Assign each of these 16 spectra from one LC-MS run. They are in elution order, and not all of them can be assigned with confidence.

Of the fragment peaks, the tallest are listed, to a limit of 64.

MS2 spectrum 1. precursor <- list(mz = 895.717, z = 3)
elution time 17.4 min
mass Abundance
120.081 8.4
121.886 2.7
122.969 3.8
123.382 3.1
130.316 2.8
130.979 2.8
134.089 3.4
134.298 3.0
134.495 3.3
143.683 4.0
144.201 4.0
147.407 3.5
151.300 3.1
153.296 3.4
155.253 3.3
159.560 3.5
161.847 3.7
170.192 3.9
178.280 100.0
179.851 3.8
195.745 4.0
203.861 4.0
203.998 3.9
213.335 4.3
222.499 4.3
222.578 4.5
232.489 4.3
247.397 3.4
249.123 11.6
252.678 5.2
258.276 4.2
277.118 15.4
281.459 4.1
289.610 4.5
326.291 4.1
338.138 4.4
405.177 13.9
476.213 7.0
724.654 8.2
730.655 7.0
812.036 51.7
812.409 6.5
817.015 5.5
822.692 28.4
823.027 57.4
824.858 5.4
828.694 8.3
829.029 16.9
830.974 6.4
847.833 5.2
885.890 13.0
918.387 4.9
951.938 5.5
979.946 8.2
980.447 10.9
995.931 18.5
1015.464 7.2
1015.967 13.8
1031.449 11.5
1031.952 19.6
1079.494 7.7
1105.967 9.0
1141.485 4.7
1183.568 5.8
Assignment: not identified
Measured neutral mass: 2684.129 Da

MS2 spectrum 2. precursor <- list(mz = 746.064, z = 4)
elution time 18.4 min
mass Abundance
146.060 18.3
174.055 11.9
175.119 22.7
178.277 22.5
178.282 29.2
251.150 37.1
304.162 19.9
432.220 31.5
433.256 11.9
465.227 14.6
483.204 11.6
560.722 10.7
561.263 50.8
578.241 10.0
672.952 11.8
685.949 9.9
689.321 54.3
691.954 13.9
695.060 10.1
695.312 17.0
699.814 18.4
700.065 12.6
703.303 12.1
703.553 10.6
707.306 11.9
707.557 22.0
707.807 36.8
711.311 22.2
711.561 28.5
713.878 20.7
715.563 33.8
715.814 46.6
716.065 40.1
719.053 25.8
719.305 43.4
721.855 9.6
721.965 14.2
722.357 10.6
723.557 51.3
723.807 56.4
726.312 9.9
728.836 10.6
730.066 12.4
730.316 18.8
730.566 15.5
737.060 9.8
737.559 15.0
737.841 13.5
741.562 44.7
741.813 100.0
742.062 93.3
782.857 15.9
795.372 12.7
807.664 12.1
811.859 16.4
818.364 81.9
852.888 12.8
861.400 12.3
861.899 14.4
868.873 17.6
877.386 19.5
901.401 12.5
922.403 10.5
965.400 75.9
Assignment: unknown
Measured neutral mass: 2980.227 Da

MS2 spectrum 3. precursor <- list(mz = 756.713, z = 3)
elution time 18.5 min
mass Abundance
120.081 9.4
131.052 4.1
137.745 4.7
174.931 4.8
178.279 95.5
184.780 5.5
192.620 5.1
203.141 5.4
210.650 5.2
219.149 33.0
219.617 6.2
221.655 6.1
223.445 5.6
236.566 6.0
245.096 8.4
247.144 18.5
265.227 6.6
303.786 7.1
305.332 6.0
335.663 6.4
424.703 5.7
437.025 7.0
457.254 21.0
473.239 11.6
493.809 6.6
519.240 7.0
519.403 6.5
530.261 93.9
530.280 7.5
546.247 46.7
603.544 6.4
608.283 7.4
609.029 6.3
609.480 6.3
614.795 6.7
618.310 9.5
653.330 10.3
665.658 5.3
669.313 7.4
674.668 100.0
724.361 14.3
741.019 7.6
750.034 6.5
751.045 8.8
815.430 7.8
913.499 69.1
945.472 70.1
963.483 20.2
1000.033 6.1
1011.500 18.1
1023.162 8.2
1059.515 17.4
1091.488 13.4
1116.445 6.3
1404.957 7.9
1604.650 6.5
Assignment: not identified
Measured neutral mass: 2267.117 Da

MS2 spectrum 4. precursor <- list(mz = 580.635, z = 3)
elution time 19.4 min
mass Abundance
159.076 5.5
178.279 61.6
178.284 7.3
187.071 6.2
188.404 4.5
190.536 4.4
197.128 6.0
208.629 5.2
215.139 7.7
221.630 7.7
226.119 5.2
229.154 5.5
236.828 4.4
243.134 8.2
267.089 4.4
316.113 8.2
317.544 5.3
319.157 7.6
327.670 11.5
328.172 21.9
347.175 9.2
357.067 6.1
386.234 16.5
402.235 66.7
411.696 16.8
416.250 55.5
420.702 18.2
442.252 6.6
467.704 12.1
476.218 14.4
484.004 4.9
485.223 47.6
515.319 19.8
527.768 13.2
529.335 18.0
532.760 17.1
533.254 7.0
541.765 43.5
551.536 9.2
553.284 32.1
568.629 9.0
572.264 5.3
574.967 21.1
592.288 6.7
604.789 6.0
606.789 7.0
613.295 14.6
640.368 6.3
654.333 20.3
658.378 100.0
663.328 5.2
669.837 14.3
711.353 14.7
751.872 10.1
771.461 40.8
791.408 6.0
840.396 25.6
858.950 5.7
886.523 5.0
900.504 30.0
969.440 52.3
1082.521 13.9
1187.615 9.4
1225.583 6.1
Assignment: none found
Measured neutral mass: 1738.883 Da

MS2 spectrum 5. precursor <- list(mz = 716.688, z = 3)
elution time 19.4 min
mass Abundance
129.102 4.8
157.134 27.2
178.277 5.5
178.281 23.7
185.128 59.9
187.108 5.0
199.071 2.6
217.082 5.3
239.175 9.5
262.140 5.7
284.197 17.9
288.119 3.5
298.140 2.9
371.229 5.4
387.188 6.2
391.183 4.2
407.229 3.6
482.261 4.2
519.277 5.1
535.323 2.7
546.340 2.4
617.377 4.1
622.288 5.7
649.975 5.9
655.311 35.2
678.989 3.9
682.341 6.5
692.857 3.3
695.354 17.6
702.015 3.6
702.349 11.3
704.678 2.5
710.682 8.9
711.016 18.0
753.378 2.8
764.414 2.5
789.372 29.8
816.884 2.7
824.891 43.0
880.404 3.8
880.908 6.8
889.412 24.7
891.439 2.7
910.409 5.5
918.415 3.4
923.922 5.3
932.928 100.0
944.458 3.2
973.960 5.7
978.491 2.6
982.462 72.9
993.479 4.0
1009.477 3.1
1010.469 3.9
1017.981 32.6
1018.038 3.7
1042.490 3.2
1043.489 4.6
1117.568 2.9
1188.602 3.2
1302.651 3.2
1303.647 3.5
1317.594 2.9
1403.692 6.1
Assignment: IAVSEAC[+71.0371]TNAVQHAYKEDK
Assignment confidence: good
From protein: Serine-protein kinase RsbW (rsbW, P17904)
Measured neutral mass: 2147.042 Da
Peak annotations: 129.102: y1-H2O, 157.134: a2, 185.128: b2, 187.108: internal VS, 199.071: internal SE-H2O, 217.082: internal SE, 262.140: y2, 284.197: b3, 288.119: internal SEA, 371.229: b4, 387.188: internal AVSE, 391.183: y3, 482.261: b5-H2O, 519.277: y4, 622.288: y16+++, 655.311: y17+++, 678.989: y18+++, 682.341: y5, 702.349: y12++, 710.682: p-H2O+++, 711.016: p-H2O+++ isotope, 753.378: y6, 789.372: y13++, 824.891: y14++, 880.404: y15-H2O++, 880.908: y15-H2O++ isotope, 889.412: y15++, 923.922: y16-H2O++, 932.928: y16++, 982.462: y17++, 1009.477: y18-NH3++, 1017.981: y18++, 1117.568: y9, 1188.602: y10, 1302.651: y11, 1303.647: y11 isotope, 1403.692: y12
Likely also present: RILYAM[Oxidation]NDLGM[Oxidation]TSDKPYK [z=3] - 407.229: y3, 535.323: y4, 546.340: b4, 617.377: b5, 764.414: b6, 993.479: b8, 1042.490: y9

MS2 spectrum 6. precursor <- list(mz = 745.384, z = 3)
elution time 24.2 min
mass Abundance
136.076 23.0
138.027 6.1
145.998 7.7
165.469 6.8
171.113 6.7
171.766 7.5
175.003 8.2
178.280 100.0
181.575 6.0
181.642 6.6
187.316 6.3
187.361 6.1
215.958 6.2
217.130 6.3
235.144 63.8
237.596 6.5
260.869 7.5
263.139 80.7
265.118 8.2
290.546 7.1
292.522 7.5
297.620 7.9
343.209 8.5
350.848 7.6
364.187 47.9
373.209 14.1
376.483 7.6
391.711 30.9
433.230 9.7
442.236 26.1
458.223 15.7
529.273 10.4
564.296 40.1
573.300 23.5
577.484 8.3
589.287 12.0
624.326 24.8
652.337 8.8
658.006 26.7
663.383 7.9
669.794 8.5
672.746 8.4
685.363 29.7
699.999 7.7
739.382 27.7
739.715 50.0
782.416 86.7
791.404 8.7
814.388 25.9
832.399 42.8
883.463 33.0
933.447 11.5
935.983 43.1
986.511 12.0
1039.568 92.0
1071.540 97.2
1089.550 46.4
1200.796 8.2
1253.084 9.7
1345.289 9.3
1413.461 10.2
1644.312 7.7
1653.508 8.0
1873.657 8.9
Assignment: unassigned
Measured neutral mass: 2233.130 Da

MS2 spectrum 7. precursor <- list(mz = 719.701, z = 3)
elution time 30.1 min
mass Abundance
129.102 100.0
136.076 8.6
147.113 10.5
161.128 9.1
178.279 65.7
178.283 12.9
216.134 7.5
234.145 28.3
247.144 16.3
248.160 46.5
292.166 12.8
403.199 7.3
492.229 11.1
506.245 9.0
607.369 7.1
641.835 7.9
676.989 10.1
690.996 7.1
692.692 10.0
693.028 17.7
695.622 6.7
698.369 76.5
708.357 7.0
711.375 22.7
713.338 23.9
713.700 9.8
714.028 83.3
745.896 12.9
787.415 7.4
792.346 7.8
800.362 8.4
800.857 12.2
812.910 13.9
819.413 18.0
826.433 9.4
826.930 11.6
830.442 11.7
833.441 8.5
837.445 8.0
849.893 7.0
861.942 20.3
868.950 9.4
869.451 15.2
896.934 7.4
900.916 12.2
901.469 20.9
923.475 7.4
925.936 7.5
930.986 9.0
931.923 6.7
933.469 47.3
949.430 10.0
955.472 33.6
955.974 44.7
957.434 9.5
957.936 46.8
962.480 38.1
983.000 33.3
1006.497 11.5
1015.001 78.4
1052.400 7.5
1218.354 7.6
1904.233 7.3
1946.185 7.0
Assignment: KLYDEGLINKDFAVMDSAK
Assignment confidence: tentative
Competing matches: KLYDEGLINKDFAVMDASK [speculative]
Measured neutral mass: 2156.081 Da
Peak annotations for the leading candidate: 129.102: y1-H2O, 136.076: immonium Y, 147.113: y1, 492.229: y9++, 713.700: p-H2O+++, 714.028: p-NH3+++, 869.451: b15++, 1006.497: y18-NH3++, 1015.001: y18++

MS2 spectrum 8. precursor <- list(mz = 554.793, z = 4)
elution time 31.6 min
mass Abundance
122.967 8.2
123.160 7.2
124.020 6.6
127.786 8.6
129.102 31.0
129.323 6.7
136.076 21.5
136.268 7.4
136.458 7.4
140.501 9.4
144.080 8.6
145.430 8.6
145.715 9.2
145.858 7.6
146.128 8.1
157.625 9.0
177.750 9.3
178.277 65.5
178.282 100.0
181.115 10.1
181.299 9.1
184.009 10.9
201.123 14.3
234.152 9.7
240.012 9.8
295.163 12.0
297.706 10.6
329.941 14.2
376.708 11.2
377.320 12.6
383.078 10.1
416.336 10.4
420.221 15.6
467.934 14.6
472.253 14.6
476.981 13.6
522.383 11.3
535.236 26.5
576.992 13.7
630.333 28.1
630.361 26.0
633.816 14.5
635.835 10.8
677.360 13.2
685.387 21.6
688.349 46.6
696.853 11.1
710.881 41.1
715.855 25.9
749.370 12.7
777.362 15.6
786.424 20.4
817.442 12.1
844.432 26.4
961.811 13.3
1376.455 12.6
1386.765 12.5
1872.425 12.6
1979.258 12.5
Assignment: not identified
Measured neutral mass: 2215.143 Da

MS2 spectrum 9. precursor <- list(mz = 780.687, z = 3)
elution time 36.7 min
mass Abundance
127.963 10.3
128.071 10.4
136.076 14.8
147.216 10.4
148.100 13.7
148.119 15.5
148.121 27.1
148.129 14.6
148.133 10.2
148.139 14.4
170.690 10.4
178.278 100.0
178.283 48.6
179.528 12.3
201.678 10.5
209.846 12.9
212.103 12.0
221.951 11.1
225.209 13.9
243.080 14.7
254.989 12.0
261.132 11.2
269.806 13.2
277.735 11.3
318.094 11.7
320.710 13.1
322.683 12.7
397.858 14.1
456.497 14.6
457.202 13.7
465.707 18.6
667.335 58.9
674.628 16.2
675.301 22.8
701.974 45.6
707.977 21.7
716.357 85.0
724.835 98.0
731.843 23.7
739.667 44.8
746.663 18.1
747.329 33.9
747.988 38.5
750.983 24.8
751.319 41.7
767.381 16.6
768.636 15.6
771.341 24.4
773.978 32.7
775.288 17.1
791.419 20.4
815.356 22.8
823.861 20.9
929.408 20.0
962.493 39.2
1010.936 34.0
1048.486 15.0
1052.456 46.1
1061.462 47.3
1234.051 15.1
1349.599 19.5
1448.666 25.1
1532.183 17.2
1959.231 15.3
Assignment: no confident match
Measured neutral mass: 2339.039 Da

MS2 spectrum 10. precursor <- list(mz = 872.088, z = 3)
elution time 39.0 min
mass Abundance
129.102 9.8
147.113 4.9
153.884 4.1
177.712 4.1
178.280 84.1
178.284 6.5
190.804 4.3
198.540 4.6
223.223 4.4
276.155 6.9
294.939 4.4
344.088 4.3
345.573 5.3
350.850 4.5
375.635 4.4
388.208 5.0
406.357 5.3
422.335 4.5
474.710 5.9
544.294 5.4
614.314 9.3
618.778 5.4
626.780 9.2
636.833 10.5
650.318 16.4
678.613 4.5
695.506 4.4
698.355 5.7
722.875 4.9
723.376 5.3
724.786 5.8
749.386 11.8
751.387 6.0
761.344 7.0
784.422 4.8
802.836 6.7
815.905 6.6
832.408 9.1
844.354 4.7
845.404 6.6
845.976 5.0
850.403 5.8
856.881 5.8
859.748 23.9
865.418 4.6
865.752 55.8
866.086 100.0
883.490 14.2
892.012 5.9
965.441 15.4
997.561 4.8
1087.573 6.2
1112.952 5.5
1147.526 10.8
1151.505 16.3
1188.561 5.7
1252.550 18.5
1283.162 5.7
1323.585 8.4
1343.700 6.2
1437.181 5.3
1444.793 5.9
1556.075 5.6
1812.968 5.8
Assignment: no confident match
Measured neutral mass: 2613.242 Da

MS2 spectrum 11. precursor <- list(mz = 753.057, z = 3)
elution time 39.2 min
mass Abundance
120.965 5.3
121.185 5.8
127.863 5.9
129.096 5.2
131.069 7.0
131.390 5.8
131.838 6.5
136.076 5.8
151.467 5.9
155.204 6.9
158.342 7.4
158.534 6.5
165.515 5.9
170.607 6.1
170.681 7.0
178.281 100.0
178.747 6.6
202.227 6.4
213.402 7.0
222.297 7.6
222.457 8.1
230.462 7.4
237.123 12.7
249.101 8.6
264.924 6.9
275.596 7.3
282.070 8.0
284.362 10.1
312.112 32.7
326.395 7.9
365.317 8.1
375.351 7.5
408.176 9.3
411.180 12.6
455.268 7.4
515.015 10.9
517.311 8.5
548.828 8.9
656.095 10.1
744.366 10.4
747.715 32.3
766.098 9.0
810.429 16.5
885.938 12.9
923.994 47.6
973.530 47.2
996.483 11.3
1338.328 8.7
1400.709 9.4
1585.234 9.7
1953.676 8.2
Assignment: C[+71.0371]HVNLIPVNYVPERDYVR
Assignment confidence: tentative
Measured neutral mass: 2256.149 Da
Peak annotations: 136.076: immonium Y, 312.112: b2, 411.180: b3, 810.429: y13++, 923.994: y15++, 973.530: y16++

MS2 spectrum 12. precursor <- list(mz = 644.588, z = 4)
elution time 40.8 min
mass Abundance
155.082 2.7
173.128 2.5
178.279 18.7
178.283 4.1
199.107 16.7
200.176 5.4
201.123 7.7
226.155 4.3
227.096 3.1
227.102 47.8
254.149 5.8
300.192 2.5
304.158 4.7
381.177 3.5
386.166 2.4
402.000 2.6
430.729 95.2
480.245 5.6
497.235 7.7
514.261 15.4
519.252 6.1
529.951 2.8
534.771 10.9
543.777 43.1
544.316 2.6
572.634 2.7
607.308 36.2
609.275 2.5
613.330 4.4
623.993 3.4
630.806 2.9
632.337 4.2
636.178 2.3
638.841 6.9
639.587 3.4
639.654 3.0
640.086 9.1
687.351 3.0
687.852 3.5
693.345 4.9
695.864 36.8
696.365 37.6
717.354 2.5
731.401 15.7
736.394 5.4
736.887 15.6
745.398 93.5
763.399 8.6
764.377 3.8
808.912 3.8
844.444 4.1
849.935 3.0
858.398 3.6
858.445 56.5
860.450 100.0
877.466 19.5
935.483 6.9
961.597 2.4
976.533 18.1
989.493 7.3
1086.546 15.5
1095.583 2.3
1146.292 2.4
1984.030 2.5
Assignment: unassigned
Measured neutral mass: 2574.323 Da

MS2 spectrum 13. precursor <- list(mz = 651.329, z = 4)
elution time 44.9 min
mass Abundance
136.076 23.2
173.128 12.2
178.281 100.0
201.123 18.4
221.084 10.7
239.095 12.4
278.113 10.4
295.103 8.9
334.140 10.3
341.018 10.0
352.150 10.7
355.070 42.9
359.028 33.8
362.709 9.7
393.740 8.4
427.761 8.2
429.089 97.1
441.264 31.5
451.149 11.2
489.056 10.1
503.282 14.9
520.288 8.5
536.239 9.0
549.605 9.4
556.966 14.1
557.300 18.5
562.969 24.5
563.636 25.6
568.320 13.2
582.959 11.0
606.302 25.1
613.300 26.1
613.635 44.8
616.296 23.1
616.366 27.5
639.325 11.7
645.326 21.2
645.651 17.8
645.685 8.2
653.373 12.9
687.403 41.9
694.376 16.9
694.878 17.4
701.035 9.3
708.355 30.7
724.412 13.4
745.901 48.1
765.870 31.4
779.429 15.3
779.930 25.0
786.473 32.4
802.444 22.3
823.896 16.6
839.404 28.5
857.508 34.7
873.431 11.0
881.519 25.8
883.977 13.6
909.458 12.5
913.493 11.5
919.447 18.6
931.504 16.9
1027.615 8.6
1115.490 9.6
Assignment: not identified
Measured neutral mass: 2601.287 Da

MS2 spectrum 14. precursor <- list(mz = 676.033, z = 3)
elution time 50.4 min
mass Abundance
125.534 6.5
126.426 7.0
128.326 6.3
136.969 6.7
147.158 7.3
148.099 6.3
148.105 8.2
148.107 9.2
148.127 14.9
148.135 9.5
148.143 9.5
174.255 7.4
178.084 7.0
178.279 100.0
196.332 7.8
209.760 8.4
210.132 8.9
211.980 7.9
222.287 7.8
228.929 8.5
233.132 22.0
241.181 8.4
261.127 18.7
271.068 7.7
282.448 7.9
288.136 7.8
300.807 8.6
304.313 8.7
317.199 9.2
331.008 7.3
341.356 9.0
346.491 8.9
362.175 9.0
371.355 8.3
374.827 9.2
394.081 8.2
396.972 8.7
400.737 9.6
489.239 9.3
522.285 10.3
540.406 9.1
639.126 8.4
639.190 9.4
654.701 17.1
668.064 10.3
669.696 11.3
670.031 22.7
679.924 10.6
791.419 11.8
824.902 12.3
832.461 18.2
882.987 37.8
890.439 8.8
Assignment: no confident match
Measured neutral mass: 2025.077 Da

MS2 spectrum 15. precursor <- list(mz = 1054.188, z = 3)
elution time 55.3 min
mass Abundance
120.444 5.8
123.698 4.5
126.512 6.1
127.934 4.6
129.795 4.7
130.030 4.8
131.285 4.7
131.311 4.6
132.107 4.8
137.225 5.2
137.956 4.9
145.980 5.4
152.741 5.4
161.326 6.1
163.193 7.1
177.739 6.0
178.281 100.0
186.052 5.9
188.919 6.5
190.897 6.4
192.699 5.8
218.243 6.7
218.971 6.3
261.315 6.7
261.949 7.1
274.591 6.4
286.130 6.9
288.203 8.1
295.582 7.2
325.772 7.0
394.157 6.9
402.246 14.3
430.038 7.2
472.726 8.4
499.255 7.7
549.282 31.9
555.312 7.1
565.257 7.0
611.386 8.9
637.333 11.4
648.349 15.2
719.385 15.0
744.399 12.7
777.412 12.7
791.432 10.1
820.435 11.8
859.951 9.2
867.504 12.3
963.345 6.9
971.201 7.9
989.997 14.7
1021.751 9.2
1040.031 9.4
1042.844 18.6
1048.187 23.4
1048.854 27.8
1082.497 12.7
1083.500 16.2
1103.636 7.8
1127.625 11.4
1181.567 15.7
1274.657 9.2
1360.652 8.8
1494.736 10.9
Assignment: no peptide assigned
Measured neutral mass: 3159.542 Da

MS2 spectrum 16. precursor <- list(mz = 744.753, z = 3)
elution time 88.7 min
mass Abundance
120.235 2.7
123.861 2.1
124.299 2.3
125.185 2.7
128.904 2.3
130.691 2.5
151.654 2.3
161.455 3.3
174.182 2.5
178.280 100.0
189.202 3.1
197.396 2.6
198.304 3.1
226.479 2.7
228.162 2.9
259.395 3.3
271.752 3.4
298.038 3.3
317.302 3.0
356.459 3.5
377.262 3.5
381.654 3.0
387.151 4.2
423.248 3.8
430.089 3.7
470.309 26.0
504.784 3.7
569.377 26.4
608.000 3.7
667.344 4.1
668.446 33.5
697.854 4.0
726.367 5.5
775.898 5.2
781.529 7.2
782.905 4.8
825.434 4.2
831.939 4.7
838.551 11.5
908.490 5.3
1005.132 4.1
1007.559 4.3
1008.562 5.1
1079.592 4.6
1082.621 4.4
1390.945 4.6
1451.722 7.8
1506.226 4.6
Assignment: KFYDIGIAVAADEGLVVPVVR picked at isotope +1
Assignment confidence: good
Modified residues: none
Molecular formula: C104H167N25O29
Intensity explained: 38%
Bonds covered: 9 of 20
Measured neutral mass: 2231.237 Da (M+1 peak)
Peak annotations: 387.151: internal AADE, 470.309: y4, 569.377: y5, 667.344: b5, 668.446: y6, 781.529: y7, 831.939: b16++, 838.551: y8, 908.490: b8, 1007.559: b9, 1008.562: b9 isotope, 1082.621: y10

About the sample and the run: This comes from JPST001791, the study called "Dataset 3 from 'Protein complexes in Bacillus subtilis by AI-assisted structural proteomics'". The sample comes from Bacillus subtilis subsp. subtilis str. 168. enzyme=trypsin. Spectra were acquired on Orbitrap Fusion Lumos.